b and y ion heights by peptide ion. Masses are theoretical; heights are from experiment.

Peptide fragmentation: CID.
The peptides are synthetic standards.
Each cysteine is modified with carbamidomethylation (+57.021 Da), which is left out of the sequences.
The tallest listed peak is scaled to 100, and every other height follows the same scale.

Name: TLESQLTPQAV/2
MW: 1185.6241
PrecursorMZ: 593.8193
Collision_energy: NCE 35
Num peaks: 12
189.123 1 y2
215.139 25 b2
344.182 27 b3
414.235 1 y4
431.214 7 b4
559.272 2 b5
628.366 1 y6
672.356 1 b6
756.425 5 y7
843.457 100 y8
972.500 20 y9
998.515 11 b9

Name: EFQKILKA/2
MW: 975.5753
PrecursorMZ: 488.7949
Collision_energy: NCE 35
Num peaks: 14
218.150 6 y2
277.118 3 b2
286.710 1 y5^2
323.682 2 b5^2
331.234 4 y3
380.224 2 b6^2
405.177 2 b3
424.274 2 y7^2
444.318 100 y4
533.272 3 b4
572.413 4 y5
646.356 8 b5
759.440 22 b6
887.535 6 b7

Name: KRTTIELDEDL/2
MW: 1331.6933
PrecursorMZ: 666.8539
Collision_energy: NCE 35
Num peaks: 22
247.129 4 y2
285.203 2 b2
365.216 1 b6^2
376.171 4 y3
386.251 2 b3
421.758 3 b7^2
479.272 24 b8^2
487.299 6 b4
491.198 23 y4
543.793 30 b9^2
600.383 18 b5
601.307 100 b10^2
604.282 10 y5
729.425 21 b6
733.325 4 y6
842.509 25 b7
846.409 2 y7
957.536 39 b8
1048.505 3 y9
1086.579 8 b9
1201.606 2 b10
1204.606 4 y10

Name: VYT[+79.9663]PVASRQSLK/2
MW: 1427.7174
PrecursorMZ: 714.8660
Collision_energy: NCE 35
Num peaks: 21
260.197 2 y2
263.139 7 b2
347.229 4 y3
395.233 3 y7^2
444.153 26 b3
444.767 2 y8^2
475.287 3 y4
493.293 100 y9^2
541.206 2 b4
583.800 19 y10^2
631.389 5 y5
640.274 7 b5
641.813 2 b11^2
789.458 18 y7
888.526 1 y8
954.444 2 b8
985.579 65 y9
1082.503 2 b9
1166.593 1 y10
1169.535 1 b10
1282.619 5 b11